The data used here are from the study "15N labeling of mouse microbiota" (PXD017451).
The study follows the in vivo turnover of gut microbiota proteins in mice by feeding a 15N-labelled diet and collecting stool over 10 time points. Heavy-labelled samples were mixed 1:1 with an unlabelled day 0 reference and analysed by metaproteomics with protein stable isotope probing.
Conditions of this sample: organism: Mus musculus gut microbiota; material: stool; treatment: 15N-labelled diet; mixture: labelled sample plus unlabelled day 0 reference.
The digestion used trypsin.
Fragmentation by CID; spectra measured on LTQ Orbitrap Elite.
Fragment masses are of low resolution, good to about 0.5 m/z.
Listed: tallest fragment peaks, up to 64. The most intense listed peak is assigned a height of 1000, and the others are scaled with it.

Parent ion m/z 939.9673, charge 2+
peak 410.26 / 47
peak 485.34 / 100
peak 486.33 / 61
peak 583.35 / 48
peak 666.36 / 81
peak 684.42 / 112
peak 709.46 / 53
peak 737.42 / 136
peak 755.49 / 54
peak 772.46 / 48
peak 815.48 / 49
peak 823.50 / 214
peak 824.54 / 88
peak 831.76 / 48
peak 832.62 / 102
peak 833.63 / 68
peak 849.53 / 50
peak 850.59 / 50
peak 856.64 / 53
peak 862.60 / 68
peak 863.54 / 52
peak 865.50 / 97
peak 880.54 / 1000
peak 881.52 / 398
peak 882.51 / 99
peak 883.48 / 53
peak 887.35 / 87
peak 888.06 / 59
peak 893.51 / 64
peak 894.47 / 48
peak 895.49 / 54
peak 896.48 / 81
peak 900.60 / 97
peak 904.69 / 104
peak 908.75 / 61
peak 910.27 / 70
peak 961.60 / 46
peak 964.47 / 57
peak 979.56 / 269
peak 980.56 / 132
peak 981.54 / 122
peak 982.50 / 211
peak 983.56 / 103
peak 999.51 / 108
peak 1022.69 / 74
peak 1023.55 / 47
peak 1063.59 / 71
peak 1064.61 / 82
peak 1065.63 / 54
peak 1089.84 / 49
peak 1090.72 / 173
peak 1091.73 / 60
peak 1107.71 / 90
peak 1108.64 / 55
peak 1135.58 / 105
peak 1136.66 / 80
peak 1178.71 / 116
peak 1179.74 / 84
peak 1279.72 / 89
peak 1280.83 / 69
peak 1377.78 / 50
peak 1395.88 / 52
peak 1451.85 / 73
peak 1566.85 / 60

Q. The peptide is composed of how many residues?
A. 18 residues.

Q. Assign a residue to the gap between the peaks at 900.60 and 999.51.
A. Observed difference: 98.91. Matching residue: valine (V). Residue mass: 99.07.

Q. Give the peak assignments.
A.
y7	823.50
y8 +G	880.54
y9 +V	979.56
y10 +Q	1107.71
y11 +A	1178.71
y12 +T	1279.72
y14 +GD	1451.85
y15 +D	1566.85
b8	772.46
b9 +Q	900.60
b10 +V	999.51
y6-NH3	709.46
y8-H2O	862.60
y9-H2O	961.60
y10-NH3	1090.72
b4-H2O	410.26
b6-NH3	583.35
b7-NH3	684.42
b8-NH3	755.49
b10-NH3	982.50
b12-H2O	1135.58
y4 or b5	485.34
y7 iso1	824.54
y8 iso1	881.52
y9 iso1	980.56
b10-NH3 iso1	983.56
y10-NH3 iso1	1091.73
y10 iso1	1108.64
y11 iso1	1179.74
y12 iso1	1280.83

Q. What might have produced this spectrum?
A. QAIDGDTAQVGPQISEHL, almost certain, 99%

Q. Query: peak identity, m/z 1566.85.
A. Peak at m/z 1566.85, assigned y15: the last 15 residues (DGDTAQVGPQISEHL), charge 1+.

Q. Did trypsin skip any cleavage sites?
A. No site was missed.